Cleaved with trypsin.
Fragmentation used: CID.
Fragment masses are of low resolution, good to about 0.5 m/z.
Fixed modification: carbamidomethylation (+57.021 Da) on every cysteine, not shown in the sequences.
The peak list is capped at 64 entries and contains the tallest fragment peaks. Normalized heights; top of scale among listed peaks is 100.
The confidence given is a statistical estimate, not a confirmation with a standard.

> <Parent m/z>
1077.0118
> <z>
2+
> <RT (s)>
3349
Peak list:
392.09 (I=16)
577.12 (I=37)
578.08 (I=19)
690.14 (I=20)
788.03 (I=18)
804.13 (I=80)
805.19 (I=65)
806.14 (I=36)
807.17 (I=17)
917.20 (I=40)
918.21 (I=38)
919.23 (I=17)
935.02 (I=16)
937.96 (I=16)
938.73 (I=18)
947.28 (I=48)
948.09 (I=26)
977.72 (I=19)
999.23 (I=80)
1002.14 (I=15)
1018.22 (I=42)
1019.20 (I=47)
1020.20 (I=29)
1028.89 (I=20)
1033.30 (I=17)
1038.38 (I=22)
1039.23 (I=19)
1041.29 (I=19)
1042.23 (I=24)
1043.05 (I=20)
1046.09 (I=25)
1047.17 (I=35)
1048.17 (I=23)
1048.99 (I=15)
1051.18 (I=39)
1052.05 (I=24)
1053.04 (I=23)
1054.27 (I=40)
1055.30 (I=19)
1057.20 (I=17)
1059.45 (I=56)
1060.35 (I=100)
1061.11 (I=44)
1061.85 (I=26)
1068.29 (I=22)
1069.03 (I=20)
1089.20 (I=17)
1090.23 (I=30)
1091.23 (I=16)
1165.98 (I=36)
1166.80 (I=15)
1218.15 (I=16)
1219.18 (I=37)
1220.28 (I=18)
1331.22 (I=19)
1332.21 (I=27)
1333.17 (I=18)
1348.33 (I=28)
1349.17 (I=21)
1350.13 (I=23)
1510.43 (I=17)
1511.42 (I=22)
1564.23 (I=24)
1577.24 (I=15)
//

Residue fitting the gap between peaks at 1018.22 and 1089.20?
The match is alanine (A): gap 70.98, residue mass 71.04.

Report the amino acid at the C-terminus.
Lysine (K)

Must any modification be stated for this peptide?
None to report.

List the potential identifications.
FLSGGQSEEEATLNLNAMNK
Est. probability: 0.99

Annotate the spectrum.
| m/z | ion |
|---|---|
| 392.09 | y3 |
| 577.12 | y5 |
| 690.14 | y6 |
| 788.03 | b8-H2O |
| 804.13 | y7 |
| 917.20 | y8 |
| 935.02 | b9 |
| 947.28 | y18(2+) |
| 1018.22 | y9 |
| 1046.09 | b10-H2O |
| 1089.20 | y10 |
| 1218.15 | y11 or b12-H2O |

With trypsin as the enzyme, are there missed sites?
The peptide contains none.

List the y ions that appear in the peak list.
y3, y5, y6, y7, y8, y9, y10 and y18.

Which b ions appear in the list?
b9.

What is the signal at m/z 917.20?
That peak, m/z 917.20, is y8: the last 8 residues (LNLNAMNK), charge 1+.